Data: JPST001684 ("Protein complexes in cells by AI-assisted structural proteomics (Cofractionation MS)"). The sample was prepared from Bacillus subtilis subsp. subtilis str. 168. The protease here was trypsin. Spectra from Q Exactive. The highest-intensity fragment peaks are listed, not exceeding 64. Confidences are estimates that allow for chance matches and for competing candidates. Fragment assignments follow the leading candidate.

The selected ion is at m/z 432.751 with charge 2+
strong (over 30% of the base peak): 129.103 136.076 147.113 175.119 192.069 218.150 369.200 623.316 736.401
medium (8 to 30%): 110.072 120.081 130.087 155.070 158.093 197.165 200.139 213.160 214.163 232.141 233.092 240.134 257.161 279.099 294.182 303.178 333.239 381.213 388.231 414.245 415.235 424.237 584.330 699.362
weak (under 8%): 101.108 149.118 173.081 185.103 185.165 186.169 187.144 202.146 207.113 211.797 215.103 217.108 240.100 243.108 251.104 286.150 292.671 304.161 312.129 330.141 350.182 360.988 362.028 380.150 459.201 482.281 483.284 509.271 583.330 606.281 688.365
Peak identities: 147.11 -> y1 +K, 294.18 -> y2 +F, 381.21 -> y3 +S, 509.27 -> y4 +Q, 623.32 -> y5 +N, 736.40 -> y6 +I, 129.10 -> y1-H2O, 130.09 -> y1-NH3, 101.11 -> a1, 424.24 -> precursor-NH3++, 312.13 -> internal-NQS-H2O, 330.14 -> internal-NQS, 120.08 -> immonium F
Top hit: KINQSFK
How sure: 0.99
Mods: none; Calculated mass: 863.4865 Da; Cleavages seen: 6 of 6; Source protein: Uncharacterized UDP-glucosyltransferase YdhE (ydhE, O05496); Position in protein: 368-374; Stretches of unproven order: none